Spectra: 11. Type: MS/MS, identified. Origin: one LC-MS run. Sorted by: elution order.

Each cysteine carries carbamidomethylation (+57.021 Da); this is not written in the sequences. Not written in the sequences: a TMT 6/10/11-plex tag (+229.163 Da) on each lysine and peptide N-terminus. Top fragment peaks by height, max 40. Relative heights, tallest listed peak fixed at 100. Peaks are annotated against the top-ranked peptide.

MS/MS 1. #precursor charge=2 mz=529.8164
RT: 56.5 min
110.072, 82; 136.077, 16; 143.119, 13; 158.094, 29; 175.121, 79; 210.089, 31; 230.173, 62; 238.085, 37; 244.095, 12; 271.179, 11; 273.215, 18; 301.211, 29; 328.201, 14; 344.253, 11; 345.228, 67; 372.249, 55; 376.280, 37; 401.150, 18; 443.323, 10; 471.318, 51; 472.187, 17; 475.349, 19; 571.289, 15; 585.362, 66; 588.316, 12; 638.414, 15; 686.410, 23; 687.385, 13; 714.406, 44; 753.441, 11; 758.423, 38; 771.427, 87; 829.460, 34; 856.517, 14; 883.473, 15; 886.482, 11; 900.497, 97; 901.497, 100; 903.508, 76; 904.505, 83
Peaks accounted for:
- y1+, 175.121
- y3+, 345.228
- y5+, 588.316
- y6+, 687.385
- y7+, 758.423
- b1+, 301.211
- b2+, 372.249
- b3+, 471.318
- b4+, 585.362
- b5+, 714.406
- b6+, 771.427
- y1-NH3+, 158.094
- y2-NH3+, 271.179
- y3-NH3+, 328.201
- y5-NH3+, 571.289
- a1+, 273.215
- a2+, 344.253
- a3+, 443.323
- a5+, 686.410
- internal NE, 244.095
- tag ion, 230.173
Peptide matches: {"AAVNEGLR": "99%"}
Modifications: only the fixed ones; Monoisotopic mass: 1057.6083 Da; Bond coverage: 7 of 7; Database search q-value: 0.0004; Taxon: Desulfitobacterium hafniense; Observed mass: 1057.618 Da

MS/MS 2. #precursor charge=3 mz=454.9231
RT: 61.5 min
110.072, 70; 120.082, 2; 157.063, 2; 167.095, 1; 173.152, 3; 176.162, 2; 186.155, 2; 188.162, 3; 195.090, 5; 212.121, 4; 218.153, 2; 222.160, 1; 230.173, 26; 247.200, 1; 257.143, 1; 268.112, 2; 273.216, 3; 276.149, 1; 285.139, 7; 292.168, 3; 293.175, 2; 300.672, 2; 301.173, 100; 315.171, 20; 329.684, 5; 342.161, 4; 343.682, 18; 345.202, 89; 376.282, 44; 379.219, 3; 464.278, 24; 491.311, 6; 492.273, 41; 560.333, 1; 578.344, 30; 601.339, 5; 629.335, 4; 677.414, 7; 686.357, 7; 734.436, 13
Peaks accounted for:
- y1+, 376.282
- y2+, 491.311
- y3+, 578.344
- y4+, 677.414
- y5+, 734.436
- b1+, 345.202
- b2+, 492.273
- b3+, 629.335
- b3++, 315.171
- b4+, 686.357
- b4++, 343.682
- y3-H2O+, 560.333
- a2+, 464.278
- a3+, 601.339
- internal HG-CO, 167.095
- internal HG, 195.090
- internal FH-CO, 257.143
- internal FH, 285.139
- internal FHG, 342.161
- immonium H, 110.072
- immonium F, 120.082
- tag ion, 230.173
Peptide matches: {"DFHGVSDK": "99%"}
Modifications: only the fixed ones; Monoisotopic mass: 1361.7345 Da; Bond coverage: 7 of 7; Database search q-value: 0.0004; Taxon: Desulfitobacterium hafniense; Observed mass: 1361.747 Da

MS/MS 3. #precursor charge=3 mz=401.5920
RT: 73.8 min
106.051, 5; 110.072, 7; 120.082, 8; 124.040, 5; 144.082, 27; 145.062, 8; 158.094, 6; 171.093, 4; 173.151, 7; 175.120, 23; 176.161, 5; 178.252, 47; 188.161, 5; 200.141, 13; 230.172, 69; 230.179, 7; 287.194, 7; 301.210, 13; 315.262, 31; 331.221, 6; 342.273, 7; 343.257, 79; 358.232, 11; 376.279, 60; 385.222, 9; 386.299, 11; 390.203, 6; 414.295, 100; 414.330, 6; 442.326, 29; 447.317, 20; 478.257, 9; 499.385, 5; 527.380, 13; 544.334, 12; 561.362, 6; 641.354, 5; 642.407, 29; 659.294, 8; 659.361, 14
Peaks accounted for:
- y1+, 376.279
- y2+, 447.317
- y3+, 561.362
- b1+, 343.257
- b2+, 414.295
- b3+, 527.380
- b4+, 642.407
- y3-NH3+, 544.334
- y4-NH3+, 659.361
- a1+, 315.262
- a2+, 386.299
- a3+, 499.385
- tag ion, 230.172
Peptide matches: {"IAIDNAK": "99%"}
Modifications: only the fixed ones; Monoisotopic mass: 1201.7436 Da; Bond coverage: 6 of 6; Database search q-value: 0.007; Taxon: Desulfitobacterium hafniense; Observed mass: 1201.754 Da

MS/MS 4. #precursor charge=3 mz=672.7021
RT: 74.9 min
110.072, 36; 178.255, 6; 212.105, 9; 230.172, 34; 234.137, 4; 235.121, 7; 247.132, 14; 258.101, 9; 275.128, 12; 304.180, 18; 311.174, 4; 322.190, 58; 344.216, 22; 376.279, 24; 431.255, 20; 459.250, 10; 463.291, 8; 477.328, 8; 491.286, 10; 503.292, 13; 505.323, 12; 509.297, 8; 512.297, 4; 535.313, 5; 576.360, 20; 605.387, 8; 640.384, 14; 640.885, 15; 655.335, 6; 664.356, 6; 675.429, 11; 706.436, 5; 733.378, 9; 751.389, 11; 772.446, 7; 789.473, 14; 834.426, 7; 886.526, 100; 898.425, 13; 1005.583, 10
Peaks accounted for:
- y1+, 376.279
- y2+, 477.328
- y4+, 605.387
- y5+, 706.436
- y8+, 1005.583
- y8++, 503.292
- b3+, 535.313
- b4+, 664.356
- b5+, 751.389
- b6+, 898.425
- y6-H2O+, 789.473
- b5-H2O+, 733.378
- b6-CH4SO+, 834.426
- tag ion, 230.172
Peptide matches: {"AAYESM(+15.99)IPTTTGATK": "99%"}
Modifications: oxidation on M6; Monoisotopic mass: 2015.0651 Da; Bond coverage: 9 of 14; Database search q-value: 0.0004; Taxon: Desulfitobacterium hafniense; Observed mass: 2015.084 Da

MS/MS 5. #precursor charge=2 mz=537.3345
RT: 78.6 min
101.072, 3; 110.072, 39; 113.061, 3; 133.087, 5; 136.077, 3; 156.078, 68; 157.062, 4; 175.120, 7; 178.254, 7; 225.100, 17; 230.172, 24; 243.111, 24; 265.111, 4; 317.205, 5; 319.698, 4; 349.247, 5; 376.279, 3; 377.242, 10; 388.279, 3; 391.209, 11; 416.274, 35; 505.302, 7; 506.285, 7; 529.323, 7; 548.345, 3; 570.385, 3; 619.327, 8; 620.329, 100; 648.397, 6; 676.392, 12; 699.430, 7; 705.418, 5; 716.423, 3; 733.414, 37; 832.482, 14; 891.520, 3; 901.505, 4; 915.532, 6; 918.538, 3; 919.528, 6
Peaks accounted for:
- y1+, 175.120
- b3+, 570.385
- b4+, 699.430
- immonium Q, 101.072
- tag ion, 230.172
Peptide matches: {"VLQELSR": "90%"}
Modifications: only the fixed ones; Monoisotopic mass: 1072.6443 Da; Bond coverage: 3 of 6; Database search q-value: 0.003; Taxon: Desulfitobacterium hafniense; Observed mass: 1072.654 Da

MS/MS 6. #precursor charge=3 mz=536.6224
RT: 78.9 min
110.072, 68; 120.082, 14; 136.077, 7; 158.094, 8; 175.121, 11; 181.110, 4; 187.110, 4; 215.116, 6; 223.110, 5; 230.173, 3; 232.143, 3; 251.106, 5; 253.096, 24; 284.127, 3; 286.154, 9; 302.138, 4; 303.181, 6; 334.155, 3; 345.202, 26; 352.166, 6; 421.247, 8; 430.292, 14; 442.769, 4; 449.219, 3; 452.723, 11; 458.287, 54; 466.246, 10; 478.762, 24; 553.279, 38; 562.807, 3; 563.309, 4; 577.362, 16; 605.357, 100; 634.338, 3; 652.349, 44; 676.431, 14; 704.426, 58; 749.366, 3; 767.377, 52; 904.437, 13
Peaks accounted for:
- y1+, 175.121
- y2+, 232.143
- y3+, 303.181
- y4+, 466.246
- y5+, 553.279
- y6+, 652.349
- y7+, 767.377
- y8+, 904.437
- y8++, 452.723
- b1+, 345.202
- b2+, 458.287
- b3+, 605.357
- b4+, 704.426
- b5++, 421.247
- b6++, 478.762
- y1-NH3+, 158.094
- y2-NH3+, 215.116
- y3-NH3+, 286.154
- y4-NH3+, 449.219
- y6-H2O+, 634.338
- y7-H2O+, 749.366
- b8-H2O++, 562.807
- a2+, 430.292
- a3+, 577.362
- a4+, 676.431
- internal VS, 187.110
- internal SY-CO, 223.110
- internal SY, 251.106
- internal HD, 253.096
- internal DVS-H2O, 284.127
- internal DVS, 302.138
- internal VHD, 352.166
- immonium H, 110.072
- immonium F, 120.082
- immonium Y, 136.077
- tag ion, 230.173
- b8-H2O++ 13C, 563.309
Peptide matches: {"DIFVHDVSYAGR": "99%"}
Modifications: only the fixed ones; Monoisotopic mass: 1606.8306 Da; Bond coverage: 11 of 11; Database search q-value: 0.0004; Taxon: Desulfitobacterium hafniense; Observed mass: 1606.845 Da

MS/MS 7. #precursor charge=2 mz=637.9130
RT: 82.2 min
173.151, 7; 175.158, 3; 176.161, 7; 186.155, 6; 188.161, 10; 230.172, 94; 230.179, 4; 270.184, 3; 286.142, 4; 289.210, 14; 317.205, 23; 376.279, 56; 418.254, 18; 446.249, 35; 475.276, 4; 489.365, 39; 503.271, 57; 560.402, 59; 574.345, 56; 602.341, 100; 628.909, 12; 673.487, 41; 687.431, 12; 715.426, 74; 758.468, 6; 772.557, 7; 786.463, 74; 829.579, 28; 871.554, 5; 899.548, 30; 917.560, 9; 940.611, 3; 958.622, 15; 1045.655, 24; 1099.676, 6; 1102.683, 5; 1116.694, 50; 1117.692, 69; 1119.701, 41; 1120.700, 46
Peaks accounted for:
- y1+, 376.279
- y2+, 489.365
- y3+, 560.402
- y4+, 673.487
- y5+, 772.557
- y6+, 829.579
- y7+, 958.622
- b1+, 317.205
- b2+, 446.249
- b3+, 503.271
- b4+, 602.341
- b5+, 715.426
- b6+, 786.463
- b7+, 899.548
- y7-H2O+, 940.611
- a1+, 289.210
- a2+, 418.254
- a3+, 475.276
- a4+, 574.345
- a5+, 687.431
- a6+, 758.468
- a7+, 871.554
- precursor-H2O++, 628.909
- internal GVI, 270.184
- internal EGV, 286.142
- tag ion, 230.172
Peptide matches: {"SEGVIALK": "99%"}
Modifications: only the fixed ones; Monoisotopic mass: 1273.8011 Da; Bond coverage: 7 of 7; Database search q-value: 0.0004; Taxon: Desulfitobacterium hafniense; Observed mass: 1273.811 Da

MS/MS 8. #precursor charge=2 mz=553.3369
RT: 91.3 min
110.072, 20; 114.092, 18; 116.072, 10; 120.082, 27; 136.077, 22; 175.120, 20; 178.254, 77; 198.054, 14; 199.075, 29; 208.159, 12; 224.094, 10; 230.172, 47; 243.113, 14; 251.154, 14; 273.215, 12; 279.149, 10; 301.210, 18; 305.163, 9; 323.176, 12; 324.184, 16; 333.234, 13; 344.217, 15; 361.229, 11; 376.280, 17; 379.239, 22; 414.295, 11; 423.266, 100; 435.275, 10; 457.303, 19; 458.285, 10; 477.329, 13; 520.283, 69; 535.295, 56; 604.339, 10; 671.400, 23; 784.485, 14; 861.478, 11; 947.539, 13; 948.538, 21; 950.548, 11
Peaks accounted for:
- y1+, 175.120
- y3+, 435.275
- b1+, 301.210
- b2+, 414.295
- b4+, 671.400
- b5+, 784.485
- y2-NH3+, 305.163
- a1+, 273.215
- immonium F, 120.082
- tag ion, 230.172
Peptide matches: {"ALQEIFR": "95%"}
Modifications: only the fixed ones; Monoisotopic mass: 1104.6494 Da; Bond coverage: 5 of 6; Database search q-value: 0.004; Taxon: Desulfitobacterium hafniense; Observed mass: 1104.659 Da

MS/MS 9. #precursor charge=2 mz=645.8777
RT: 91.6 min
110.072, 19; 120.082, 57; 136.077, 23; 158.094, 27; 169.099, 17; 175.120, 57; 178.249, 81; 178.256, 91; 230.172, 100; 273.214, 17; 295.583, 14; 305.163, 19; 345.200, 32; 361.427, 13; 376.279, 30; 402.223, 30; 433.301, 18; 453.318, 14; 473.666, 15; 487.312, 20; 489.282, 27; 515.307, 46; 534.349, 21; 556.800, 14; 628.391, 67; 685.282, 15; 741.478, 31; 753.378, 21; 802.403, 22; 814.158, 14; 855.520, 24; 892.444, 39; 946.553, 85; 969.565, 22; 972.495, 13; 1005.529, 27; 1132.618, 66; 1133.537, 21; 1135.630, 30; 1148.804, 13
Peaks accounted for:
- y1+, 175.120
- y8+, 946.553
- b1+, 345.200
- b2+, 402.223
- b3+, 515.307
- b4+, 628.391
- b5+, 741.478
- b6+, 855.520
- b7+, 969.565
- y1-NH3+, 158.094
- y2-NH3+, 305.163
- a3+, 487.312
- immonium F, 120.082
- tag ion, 230.172
Peptide matches: {"DGILLNNFR": "99%"}
Modifications: only the fixed ones; Monoisotopic mass: 1289.7295 Da; Bond coverage: 8 of 8; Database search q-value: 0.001; Taxon: Desulfitobacterium hafniense; Observed mass: 1289.741 Da

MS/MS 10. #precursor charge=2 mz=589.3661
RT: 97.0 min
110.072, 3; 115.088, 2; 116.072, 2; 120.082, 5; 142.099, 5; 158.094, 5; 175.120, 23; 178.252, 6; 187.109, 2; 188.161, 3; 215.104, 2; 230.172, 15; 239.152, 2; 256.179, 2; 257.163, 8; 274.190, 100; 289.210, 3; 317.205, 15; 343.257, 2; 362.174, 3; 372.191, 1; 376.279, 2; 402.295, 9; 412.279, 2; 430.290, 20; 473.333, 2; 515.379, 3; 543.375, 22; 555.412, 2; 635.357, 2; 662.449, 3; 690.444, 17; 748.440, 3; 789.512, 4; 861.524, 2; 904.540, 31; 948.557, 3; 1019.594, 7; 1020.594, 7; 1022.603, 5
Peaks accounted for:
- y1+, 175.120
- y2+, 274.190
- y5+, 635.357
- y6+, 748.440
- y7+, 861.524
- b1+, 317.205
- b2+, 430.290
- b3+, 543.375
- b4+, 690.444
- b5+, 789.512
- b6+, 904.540
- y1-NH3+, 158.094
- y2-H2O+, 256.179
- y2-NH3+, 257.163
- y3-NH3+, 372.191
- b2-H2O+, 412.279
- a1+, 289.210
- a2+, 402.295
- a3+, 515.379
- a4+, 662.449
- internal VD-CO, 187.109
- internal VD, 215.104
- internal FVD, 362.174
- immonium F, 120.082
- tag ion, 230.172
Peptide matches: {"SIIFVDVR": "99%"}
Modifications: only the fixed ones; Monoisotopic mass: 1176.7069 Da; Bond coverage: 7 of 7; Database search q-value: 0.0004; Taxon: Desulfitobacterium hafniense; Observed mass: 1176.718 Da

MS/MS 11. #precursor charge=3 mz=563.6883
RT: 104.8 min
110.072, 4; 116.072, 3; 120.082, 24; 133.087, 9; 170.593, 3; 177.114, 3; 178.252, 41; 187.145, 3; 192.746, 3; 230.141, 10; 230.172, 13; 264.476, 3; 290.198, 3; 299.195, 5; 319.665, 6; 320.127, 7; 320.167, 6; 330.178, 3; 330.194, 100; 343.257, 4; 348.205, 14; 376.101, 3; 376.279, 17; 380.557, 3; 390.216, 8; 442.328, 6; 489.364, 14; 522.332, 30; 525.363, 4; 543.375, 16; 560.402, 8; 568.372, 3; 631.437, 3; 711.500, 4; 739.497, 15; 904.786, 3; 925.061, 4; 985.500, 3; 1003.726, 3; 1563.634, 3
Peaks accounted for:
- y1+, 376.279
- y2+, 489.364
- y3+, 560.402
- y4+, 631.437
- b1+, 343.257
- b2+, 442.328
- b3+, 543.375
- b5+, 739.497
- b3-H2O+, 525.363
- a5+, 711.500
- internal FGD, 320.127
- immonium F, 120.082
- tag ion, 230.172
Peptide matches: {"IVTPVFGDAAIK": "99%"}
Modifications: only the fixed ones; Monoisotopic mass: 1688.0278 Da; Bond coverage: 8 of 11; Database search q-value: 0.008; Taxon: Desulfitobacterium hafniense; Observed mass: 1688.043 Da

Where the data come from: The biological material was derived from Desulfitobacterium hafniense DCB-2. Recorded for this sample: strain: DCB-2; material: cells; extract: OFF-Gel peptide fraction; fraction: 04. Digestion enzyme: trypsin. Mass spectrometer: Orbitrap Fusion Lumos. Fragmentation method: HCD.